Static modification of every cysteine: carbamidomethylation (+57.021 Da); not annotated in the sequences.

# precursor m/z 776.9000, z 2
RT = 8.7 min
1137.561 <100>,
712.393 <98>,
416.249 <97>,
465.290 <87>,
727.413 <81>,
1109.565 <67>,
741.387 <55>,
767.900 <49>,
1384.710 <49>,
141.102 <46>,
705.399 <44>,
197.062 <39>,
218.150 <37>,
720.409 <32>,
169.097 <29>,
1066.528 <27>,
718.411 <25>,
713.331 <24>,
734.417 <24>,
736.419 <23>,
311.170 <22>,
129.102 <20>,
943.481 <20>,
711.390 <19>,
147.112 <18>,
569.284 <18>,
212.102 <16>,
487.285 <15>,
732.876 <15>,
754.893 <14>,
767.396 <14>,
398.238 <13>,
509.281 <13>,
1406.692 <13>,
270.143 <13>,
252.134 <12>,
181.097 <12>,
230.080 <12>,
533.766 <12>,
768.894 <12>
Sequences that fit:
- APPSRTPQSGSAPTAK (prob. 90%)
Precursor mass error: -9.7 ppm
Intensity explained: 55%
Bonds covered: 8 of 15
Measured neutral mass: 1551.785 Da
Ion assignments: 1137.56 (b12) | 416.25 (y4) | 1109.57 (a12) | 741.39 (y15^2) | 767.90 (parent-H2O^2) | 1384.71 (y14) | 141.10 (a2) | 218.15 (y2) | 169.10 (b2) | 1066.53 (b11) | 129.10 (y1-H2O) | 943.48 (y10) | 147.11 (y1) | 569.28 (b12^2) | 487.29 (y5) | 732.88 (y15-NH3^2) | 398.24 (y4-H2O) | 509.28 (b5) | 1406.69 (b15) | 270.14 (internal-APT) | 252.13 (internal-APT-H2O) | 533.77 (b11^2)

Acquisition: The sample was obtained from Homo sapiens. Sample details: strain: HEK293; material: cells; extract: total proteome; method: SILAC labelling; fraction: 01. The protease here was trypsin. Fragmentation | HCD.